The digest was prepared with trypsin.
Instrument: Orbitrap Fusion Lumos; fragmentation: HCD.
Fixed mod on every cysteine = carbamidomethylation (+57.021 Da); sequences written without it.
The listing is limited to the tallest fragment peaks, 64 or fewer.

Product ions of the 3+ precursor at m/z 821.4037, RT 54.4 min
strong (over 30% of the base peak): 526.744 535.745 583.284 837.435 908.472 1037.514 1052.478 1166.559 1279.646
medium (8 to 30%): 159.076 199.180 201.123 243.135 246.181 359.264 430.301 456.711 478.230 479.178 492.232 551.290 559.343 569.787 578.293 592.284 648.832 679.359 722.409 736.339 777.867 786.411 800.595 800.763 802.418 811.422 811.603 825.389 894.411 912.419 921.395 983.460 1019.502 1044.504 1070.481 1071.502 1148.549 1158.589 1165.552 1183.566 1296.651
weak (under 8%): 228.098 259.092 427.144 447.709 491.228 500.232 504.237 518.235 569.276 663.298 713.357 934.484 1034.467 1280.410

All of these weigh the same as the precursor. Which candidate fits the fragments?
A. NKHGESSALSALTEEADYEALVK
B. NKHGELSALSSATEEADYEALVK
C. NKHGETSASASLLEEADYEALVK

C fits best. Matches among the b and y ions: 14 for A, 15 for B and 24 for C.

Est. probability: 0.99
Fragment ions: 159.076 [SA internal]; 201.123 [SL internal]; 243.135 [LE internal]; 246.181 [y2]; 259.092 [EE internal]; 359.264 [y3]; 430.301 [y4]; 447.709 [b9-H2O²⁺]; 456.711 [b9²⁺]; 479.178 [EADY internal]; 492.232 [b10²⁺]; 526.744 [b11-H2O²⁺]; 535.745 [b11²⁺]; 559.343 [y5]; 583.284 [b12-H2O²⁺]; 592.284 [b12²⁺]; 648.832 [b13²⁺]; 713.357 [b14²⁺]; 722.409 [y6]; 736.339 [b7-H2O]; 777.867 [b15²⁺]; 825.389 [b8]; 837.435 [y7]; 894.411 [b9-H2O]; 908.472 [y8]; 912.419 [b9]; 983.460 [b10]; 1019.502 [y9-H2O]; 1037.514 [y9]; 1052.478 [b20²⁺]; 1070.481 [b11]; 1148.549 [y10-H2O]; 1165.552 [b12-H2O]; 1166.559 [y10]; 1183.566 [b12]; 1279.646 [y11]; 1296.651 [b13]